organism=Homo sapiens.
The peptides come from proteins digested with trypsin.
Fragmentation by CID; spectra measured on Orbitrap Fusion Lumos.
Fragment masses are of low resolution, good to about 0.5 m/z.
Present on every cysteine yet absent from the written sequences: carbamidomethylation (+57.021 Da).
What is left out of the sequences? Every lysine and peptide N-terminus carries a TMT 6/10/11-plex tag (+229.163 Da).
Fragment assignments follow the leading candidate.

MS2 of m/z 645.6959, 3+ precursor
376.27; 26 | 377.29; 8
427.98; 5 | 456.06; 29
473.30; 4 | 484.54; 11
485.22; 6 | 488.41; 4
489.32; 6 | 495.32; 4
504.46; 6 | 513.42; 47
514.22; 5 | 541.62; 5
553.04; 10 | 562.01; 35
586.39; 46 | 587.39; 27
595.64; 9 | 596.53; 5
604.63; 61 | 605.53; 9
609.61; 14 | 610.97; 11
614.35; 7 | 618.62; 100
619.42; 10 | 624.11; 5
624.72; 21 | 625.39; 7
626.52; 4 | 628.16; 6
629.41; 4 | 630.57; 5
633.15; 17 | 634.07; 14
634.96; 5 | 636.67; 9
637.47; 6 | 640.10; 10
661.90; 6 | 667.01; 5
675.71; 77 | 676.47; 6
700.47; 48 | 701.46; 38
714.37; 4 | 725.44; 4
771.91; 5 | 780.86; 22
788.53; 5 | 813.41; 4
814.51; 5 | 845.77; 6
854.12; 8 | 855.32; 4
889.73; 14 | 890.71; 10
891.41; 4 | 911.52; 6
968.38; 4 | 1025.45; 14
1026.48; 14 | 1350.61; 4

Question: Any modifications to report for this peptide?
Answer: Negative.

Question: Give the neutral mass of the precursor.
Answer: 1934.066 Da [(m/z − 1.00728) × 3].

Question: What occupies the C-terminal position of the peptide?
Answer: K, that is, lysine.

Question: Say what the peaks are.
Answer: 376.27 is y1, 489.32 is y2, 586.39 is y3, 700.47 is y5, 813.41 is y6, 484.54 is y8 2+, 541.62 is y10 2+, 495.32 is b2, 725.44 is b4, 911.52 is b6, 968.38 is b7, 1025.45 is b8, 513.42 is b8 2+, 562.01 is b9 2+, 618.62 is b10 2+, 675.71 is b12 2+, 625.39 is y4-H2O, 553.04 is b9-H2O 2+, 456.06 is y7 2+ or b6 2+, 640.10 is p-H2O 3+, 377.29 is y1 M+1, 626.52 is y4-H2O M+1

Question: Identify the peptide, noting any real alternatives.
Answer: QHTEEGGGPLGGPLK 99%

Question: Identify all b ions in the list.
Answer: b2, b4, b6, b7, b8, b9, b10 and b12.